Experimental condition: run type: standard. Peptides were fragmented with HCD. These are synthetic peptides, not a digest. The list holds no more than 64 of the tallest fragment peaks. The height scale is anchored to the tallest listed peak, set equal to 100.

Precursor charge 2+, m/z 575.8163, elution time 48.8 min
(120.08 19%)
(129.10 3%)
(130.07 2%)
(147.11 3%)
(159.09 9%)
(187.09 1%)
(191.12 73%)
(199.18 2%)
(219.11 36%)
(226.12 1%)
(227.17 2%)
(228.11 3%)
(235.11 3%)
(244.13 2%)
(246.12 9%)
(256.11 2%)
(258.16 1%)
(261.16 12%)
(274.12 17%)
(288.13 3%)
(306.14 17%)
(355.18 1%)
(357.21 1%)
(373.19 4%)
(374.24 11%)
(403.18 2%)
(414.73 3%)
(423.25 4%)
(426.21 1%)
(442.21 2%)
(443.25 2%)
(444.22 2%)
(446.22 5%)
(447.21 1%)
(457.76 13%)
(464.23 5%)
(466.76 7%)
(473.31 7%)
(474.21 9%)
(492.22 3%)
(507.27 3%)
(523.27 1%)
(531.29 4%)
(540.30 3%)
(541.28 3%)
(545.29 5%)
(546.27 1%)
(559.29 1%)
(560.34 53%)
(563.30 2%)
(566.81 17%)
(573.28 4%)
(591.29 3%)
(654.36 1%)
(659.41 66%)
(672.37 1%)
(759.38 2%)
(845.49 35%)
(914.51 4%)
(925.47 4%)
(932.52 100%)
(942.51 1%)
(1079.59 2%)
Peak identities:
m/z 120.08: immonium F
m/z 129.10: y1-18
m/z 147.11: y1
m/z 159.09: immonium W
m/z 191.12: a2
m/z 219.11: b2
m/z 235.11: FS internal
m/z 244.13: y2-17
m/z 246.12: SW-28 internal
m/z 256.11: SW-18 internal
m/z 261.16: y2
m/z 274.12: SW internal
m/z 288.13: b3-18
m/z 306.14: b3
m/z 355.18: SWV-18 internal
m/z 357.21: y3-17
m/z 373.19: SWV internal
m/z 374.24: y3
m/z 414.73: y7-17^2
m/z 423.25: y7^2
m/z 457.76: y8-18^2
m/z 464.23: a4
m/z 466.76: y8^2
m/z 473.31: y4
m/z 474.21: b4-18
m/z 492.22: b4
m/z 531.29: y9-18^2
m/z 540.30: y9^2
m/z 560.34: y5
m/z 563.30: a5
m/z 566.81: prec-18^2
m/z 573.28: b5-18
m/z 591.29: b5
m/z 659.41: y6
m/z 759.38: b7-18
m/z 845.49: y7
m/z 914.51: y8-18
m/z 932.52: y8
m/z 1079.59: y9
Peptide: AFSWVSVLNK
Confidence: very strong, 99%
Formula: C55H83N13O14 | Monoisotopic mass: 1149.6182 Da | Precursor mass error: -0.2 ppm | Matched intensity: 92% | Bond coverage: 9 of 9 | Measured neutral mass: 1149.618 Da | Order not fixed by the main ion series: none